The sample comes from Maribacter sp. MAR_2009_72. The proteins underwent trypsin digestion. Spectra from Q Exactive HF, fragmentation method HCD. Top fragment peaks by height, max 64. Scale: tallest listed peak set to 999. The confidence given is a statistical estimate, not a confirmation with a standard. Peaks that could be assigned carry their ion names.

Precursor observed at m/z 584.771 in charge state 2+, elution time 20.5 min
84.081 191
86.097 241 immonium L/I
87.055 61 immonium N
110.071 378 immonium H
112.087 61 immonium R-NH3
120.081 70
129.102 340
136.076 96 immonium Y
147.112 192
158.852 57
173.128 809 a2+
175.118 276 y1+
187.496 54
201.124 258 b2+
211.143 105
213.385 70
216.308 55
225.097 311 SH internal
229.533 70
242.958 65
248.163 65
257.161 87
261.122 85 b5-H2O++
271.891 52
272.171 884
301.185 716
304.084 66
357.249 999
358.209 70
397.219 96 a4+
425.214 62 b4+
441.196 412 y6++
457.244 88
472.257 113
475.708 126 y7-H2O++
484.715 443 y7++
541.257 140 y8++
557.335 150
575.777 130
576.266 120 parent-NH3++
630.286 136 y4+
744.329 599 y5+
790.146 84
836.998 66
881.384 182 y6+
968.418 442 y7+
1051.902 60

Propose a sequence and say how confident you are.
SLSHNEYYR, probability 99%

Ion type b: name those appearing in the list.
b2 and b4.

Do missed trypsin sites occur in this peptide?
Zero missed sites.

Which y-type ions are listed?
y1, y4, y5, y6, y7 and y8.

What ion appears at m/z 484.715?
The ion y7++ accounts for m/z 484.715: the last 7 residues (SHNEYYR), charge 2+.